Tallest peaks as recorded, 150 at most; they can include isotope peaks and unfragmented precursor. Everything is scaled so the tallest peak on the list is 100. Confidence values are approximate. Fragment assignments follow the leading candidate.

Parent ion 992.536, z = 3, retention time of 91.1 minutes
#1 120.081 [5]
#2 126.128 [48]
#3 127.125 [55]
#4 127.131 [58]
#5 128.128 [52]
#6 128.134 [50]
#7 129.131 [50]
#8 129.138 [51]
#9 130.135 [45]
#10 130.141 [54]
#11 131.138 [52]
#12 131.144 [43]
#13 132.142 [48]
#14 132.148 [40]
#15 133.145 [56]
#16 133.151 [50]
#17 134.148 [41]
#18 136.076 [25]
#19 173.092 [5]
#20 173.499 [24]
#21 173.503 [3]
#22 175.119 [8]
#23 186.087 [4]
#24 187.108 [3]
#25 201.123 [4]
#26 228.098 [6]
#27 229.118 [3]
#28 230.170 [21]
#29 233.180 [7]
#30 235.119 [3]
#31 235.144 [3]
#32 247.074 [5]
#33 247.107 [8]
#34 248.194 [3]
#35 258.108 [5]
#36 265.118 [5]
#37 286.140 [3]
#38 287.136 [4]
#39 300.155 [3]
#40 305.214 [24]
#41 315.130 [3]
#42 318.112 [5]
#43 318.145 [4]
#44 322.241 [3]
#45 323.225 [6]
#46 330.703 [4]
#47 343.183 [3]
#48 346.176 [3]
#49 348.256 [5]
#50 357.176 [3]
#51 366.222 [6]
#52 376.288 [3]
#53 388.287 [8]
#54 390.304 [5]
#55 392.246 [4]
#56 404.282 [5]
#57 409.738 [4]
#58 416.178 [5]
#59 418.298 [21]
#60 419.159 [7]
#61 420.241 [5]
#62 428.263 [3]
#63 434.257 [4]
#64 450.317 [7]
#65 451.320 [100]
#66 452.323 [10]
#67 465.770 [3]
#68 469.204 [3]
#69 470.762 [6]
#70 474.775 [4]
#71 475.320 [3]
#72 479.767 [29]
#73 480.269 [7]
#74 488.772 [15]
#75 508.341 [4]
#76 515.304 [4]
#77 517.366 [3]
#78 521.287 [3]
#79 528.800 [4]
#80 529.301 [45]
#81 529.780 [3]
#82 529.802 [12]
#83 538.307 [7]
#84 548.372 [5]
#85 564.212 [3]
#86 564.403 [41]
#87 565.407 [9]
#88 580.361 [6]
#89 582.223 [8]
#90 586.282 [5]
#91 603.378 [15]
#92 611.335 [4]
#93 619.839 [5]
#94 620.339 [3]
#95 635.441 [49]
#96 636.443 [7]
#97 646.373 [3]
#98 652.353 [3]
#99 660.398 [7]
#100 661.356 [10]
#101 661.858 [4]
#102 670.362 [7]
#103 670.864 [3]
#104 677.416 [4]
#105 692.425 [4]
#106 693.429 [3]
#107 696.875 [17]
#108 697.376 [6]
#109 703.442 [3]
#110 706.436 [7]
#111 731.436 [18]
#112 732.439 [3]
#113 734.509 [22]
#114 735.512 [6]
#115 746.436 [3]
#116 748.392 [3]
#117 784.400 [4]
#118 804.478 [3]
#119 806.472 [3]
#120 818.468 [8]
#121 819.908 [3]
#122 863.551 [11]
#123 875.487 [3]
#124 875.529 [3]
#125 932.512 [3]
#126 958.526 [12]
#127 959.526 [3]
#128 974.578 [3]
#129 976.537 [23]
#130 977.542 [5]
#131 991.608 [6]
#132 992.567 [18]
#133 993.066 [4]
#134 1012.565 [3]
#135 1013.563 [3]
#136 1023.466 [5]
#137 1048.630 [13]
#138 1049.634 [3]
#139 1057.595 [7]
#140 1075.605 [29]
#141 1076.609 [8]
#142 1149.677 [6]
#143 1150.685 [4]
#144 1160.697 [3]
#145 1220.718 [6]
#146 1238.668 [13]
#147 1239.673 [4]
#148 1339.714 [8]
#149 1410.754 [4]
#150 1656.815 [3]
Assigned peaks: 451.320 is y1 +K[TMTpro], 564.403 is y2 +I, 635.441 is y3 +A, 734.509 is y4 +V, 863.551 is y5 +E, 1048.630 is y7 +GQ, 1149.677 is y8 +T, 1220.718 is y9 +A, 418.298 is b1 +[TMTpro]-I, 475.320 is b2 +G, 603.378 is b3 +Q, 660.398 is b4 +G, 731.436 is b5 +A, 818.468 is b6 +S, 875.487 is b7 +G, 976.537 is b8 +T, 1075.605 is b9 +V, 1238.668 is b10 +Y, 1339.714 is b11 +T, 1410.754 is b12 +A, 1656.815 is b14 +MD, 974.578 is y6-NH3, 958.526 is b8-H2O, 1057.595 is b9-H2O, 390.304 is a1, 703.442 is a5, 173.092 is internal TA, 186.087 is internal GQ, 201.123 is internal TV, 229.118 is internal EV, 247.074 is internal MD, 247.107 is internal YT-H2O, 258.108 is internal QE, 265.118 is internal YT, 286.140 is internal DVA, 287.136 is internal TGQ, 300.155 is internal EVA, 315.130 is internal GQE, 318.112 is internal AMD, 357.176 is internal QEV, 416.178 is internal TGQE, 419.159 is internal TAMD, 136.076 is imm. Y, 305.214 is intact tag, 126.128 is reporter ion, 127.125 is reporter ion, 127.131 is reporter ion, 128.128 is reporter ion, 128.134 is reporter ion, 129.131 is reporter ion, 129.138 is reporter ion, 130.135 is reporter ion, 130.141 is reporter ion, 131.138 is reporter ion, 131.144 is reporter ion, 132.142 is reporter ion, 132.148 is reporter ion, 133.145 is reporter ion, 133.151 is reporter ion, 134.148 is reporter ion, 452.323 is y1 13C, 565.407 is y2 13C, 636.443 is y3 13C, 732.439 is b5 13C, 735.512 is y4 13C, 959.526 is b8-H2O 13C, 977.542 is b8 13C, 1049.634 is y7 13C, 1076.609 is b9 13C, 1150.685 is y8 13C, 1239.673 is b10 13C
Sequences that fit:
1) [TMTpro]-IGQGASGTVYTAMDVATGQEVAIK[TMTpro]	0.99
Protein match: Serine/threonine-protein kinase PAK 1 (Pak1, P35465)
Location: 275-298
Precursor neutral mass: 2974.586 Da
Order taken from the database: M13-D14, G18-Q19

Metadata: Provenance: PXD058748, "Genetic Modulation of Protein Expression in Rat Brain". Source organism: Rattus norvegicus. Experimental condition: material: whole brain. The digesting enzyme was trypsin. The spectra come from Orbitrap Fusion, and fragmentation was by HCD.